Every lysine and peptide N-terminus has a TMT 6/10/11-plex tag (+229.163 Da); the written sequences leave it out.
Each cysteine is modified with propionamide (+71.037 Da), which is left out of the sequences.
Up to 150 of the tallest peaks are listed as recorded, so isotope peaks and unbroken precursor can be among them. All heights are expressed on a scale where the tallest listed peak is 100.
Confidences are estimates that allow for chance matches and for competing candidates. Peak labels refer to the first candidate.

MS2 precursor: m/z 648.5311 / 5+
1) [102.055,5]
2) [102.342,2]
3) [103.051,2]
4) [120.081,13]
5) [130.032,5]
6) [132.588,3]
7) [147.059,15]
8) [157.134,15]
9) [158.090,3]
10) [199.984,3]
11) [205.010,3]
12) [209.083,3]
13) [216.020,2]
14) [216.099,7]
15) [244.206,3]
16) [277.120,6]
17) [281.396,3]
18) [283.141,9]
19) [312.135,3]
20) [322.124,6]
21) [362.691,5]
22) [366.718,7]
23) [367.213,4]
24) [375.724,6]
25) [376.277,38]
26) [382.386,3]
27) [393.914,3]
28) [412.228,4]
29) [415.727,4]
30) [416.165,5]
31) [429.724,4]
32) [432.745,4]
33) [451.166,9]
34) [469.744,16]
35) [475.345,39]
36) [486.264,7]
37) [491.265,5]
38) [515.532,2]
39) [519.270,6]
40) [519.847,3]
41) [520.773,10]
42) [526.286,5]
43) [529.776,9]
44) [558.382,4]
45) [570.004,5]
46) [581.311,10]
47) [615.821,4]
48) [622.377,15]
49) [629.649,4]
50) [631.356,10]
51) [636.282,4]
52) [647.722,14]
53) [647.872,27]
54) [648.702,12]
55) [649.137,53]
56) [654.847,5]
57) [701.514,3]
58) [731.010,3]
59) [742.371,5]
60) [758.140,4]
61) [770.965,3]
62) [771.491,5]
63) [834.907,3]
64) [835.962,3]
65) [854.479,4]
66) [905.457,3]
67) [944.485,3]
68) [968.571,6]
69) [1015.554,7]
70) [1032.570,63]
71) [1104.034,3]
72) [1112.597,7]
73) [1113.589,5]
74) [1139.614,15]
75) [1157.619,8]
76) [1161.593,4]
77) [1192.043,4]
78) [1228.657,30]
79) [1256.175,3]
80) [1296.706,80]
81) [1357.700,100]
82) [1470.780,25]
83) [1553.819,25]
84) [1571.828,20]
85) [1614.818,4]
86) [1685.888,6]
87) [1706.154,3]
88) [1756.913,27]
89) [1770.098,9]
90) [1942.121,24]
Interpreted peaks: y1 +K at 376.277, y2 +V at 475.345, y3 +M(ox) at 622.377, y4^2 +Q at 375.724, y5^2 +N at 432.745, y7 +PA at 1032.570, y8^2 +E at 581.311, y9^2 +F at 654.847, b5^2 at 429.724, b6^2 +L at 486.264, b7^2 +S at 529.776, b8 +V at 1157.619, b9 +A at 1228.657, b10 +E at 1357.700, b11 +I at 1470.780, b12 +T at 1571.828, b13 +N at 1685.888, b14 +A at 1756.913, b17^2 +CFE at 1104.034, y3-CH4SO at 558.382, y4-NH3^2 at 367.213, y7-CH4SO at 968.571, y7-NH3 at 1015.554, b7-H2O^2 at 520.773, b8-H2O at 1139.614, b12-H2O at 1553.819, int TN at 216.099, int FE at 277.120, int PAN at 283.141, int CF at 322.124, int CFE at 451.166, immonium E at 102.055, immonium F at 120.081
Candidate: AYHEQLSVAEITNACFEPANQM(ox)VK (99%)
PTMs: oxidation on M22
Formula: C136[13C]8H226N34[15N]2O44S2
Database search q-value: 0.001
Observed mass: 3237.619 Da

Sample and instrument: The sample analysed here came from Mus musculus. Sample details: material: brain myelin; mixed conditions: wild type and FA2H knockout at 6, 13 and 17 months. Enzyme: trypsin. Source instrument: LTQ Orbitrap Velos. Fragment m/z values are singly charged equivalents where a charge could be assigned, and as recorded otherwise.